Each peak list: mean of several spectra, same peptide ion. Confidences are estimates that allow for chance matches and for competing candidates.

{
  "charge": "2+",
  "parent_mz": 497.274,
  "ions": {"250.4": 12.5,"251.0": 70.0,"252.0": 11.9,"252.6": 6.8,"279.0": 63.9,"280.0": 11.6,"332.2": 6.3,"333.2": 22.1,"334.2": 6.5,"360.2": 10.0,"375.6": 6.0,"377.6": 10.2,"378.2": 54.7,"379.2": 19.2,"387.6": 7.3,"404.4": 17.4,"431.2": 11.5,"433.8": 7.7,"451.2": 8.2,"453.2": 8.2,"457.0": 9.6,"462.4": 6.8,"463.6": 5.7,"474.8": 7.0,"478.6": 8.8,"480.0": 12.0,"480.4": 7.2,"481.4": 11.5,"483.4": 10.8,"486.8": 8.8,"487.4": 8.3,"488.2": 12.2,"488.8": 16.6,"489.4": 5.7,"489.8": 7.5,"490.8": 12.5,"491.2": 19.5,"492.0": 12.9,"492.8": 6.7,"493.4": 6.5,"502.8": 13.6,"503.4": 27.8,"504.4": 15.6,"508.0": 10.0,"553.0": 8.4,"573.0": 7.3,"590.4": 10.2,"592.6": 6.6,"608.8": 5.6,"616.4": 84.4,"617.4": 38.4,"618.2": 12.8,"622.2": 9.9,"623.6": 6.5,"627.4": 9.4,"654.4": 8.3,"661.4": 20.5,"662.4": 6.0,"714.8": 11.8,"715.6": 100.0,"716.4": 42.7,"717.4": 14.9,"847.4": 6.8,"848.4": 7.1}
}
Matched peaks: 333.2 y2 +WK | 404.4 y3 +A | 503.4 y4 +V | 616.4 y5 +I | 715.6 y6 +V | 279.0 b2 +DY | 378.2 b3 +V | 491.2 b4 +I | 590.4 b5 +V | 661.4 b6 +A | 847.4 b7 +W | 360.2 b3-H2O | 251.0 a2 | 488.2 prec-H2O²⁺ | 379.2 b3+i | 617.4 y5+i | 662.4 b6+i | 716.4 y6+i
Sequences that fit:
1) DYVIVAWK	confident
Calculated mass: 992.5331 Da

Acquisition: Sampled organism(s): Danio rerio. The fragmentation method was CID. Fragment m/z values are accurate only to about 0.5.